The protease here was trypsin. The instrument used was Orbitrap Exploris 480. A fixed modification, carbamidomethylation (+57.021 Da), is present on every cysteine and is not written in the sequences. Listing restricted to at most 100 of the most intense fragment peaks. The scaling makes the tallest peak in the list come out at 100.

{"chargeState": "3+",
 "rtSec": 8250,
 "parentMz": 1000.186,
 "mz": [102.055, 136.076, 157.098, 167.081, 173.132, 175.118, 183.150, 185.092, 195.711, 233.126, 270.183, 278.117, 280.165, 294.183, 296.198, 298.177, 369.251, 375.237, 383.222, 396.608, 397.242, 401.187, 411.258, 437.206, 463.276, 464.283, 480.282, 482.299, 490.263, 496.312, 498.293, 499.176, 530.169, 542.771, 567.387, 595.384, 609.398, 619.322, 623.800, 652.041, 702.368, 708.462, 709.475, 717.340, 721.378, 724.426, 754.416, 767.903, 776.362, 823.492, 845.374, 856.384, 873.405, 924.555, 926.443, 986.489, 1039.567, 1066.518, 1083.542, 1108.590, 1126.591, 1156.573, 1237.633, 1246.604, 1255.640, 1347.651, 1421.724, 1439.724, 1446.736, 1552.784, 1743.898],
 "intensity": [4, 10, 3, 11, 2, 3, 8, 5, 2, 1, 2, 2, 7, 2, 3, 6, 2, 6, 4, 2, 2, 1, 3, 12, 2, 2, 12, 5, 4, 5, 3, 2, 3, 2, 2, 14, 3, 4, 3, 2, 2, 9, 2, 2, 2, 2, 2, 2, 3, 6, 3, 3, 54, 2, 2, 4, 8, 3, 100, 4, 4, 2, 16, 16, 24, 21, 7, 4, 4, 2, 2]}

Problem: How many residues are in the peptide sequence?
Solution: Length: 28 residues.

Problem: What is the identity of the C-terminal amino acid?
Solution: The residue is arginine (R).

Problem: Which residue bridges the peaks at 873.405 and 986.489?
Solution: Between the peaks lies a gap of 113.084, matching leucine or isoleucine (L/I), for which the residue mass is 113.084.

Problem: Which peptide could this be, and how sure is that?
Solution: VPTIAIIDTDSEPSLVTYPIPGNDDSLR
Estimated confidence: 90%
Alternative assignments: none in contention

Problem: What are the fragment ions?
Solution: 175.118 y1, 375.237 y3, 490.263 y4, 776.362 y7, 873.405 y8, 437.206 y8++, 986.489 y9, 1083.542 y10, 1246.604 y11, 623.800 y11++, 1347.651 y12, 1446.736 y13, 1743.898 y16, 298.177 b3, 411.258 b4, 482.299 b5, 595.384 b6, 708.462 b7, 823.492 b8, 924.555 b9, 1039.567 b10, 1126.591 b11, 1255.640 b12, 1439.724 b14, 1552.784 b15, 856.384 y8-NH3, 1066.518 y10-NH3, 280.165 b3-H2O, 464.283 b5-H2O, 1108.590 b11-H2O, 1237.633 b12-H2O, 1421.724 b14-H2O, 270.183 a3, 567.387 a6, 157.098 PS-CO internal, 167.081 PS-H2O internal, 185.092 PS internal, 397.242 PSLV internal, 496.312 PTIAI internal, 498.293 PSLVT internal, 499.176 PGNDD internal, 609.398 PTIAII internal, 102.055 Imm-E, 136.076 Imm-Y

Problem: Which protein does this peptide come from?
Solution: Small ribosomal subunit protein uS2m (MRP4, P32902), residues 340 to 367.

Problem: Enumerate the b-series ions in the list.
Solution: b3, b4, b5, b6, b7, b8, b9, b10, b11, b12, b14 and b15.

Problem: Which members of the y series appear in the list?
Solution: y1, y3, y4, y7, y8, y9, y10, y11, y12, y13 and y16.

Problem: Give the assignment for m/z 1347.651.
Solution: m/z 1347.651, ion y12, the last 12 residues (TYPIPGNDDSLR), charge 1+.